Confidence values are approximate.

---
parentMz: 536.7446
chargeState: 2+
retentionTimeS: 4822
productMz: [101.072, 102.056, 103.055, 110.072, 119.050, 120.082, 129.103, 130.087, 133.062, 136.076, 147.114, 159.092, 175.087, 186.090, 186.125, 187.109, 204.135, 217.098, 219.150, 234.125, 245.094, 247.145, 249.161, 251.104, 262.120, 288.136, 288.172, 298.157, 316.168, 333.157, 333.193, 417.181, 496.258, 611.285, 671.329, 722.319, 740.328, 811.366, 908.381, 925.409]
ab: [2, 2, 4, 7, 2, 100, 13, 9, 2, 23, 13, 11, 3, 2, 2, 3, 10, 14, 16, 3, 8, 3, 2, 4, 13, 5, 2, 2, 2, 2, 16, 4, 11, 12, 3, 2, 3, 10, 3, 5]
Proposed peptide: FNAEN(deam)YWK
Confidence in the match: 0.99
Modified residues: deamidation on N5 | Chemical formula: C51H65N11O15 | Calculated mass: 1071.4662 Da | Backbone bonds with an ion: 7 of 7 | Protein's organism: Homo sapiens | Neutral mass: 1071.475 Da
Fragment matches: {"102.06": "Imm-E", "120.08": "Imm-F", "129.10": "y(1)-H2O", "130.09": "y(1)-NH3", "136.08": "Imm-Y", "147.11": "y(1)", "159.09": "Imm-W", "186.09": "internal NA", "234.13": "a(2)", "245.09": "b(2)-NH3", "262.12": "b(2)", "316.17": "y(2)-NH3", "333.16": "b(3)", "333.19": "y(2)", "496.26": "y(3)", "611.29": "y(4)", "722.32": "y(5)-H2O", "740.33": "y(5)", "811.37": "y(6)", "908.38": "y(7)-NH3", "925.41": "y(7)"}

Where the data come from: The sample was taken from Homo sapiens. Sample conditions: method: Q Exactive, LC-MS/MS. For digestion, trypsin was used. Acquired with HCD fragmentation.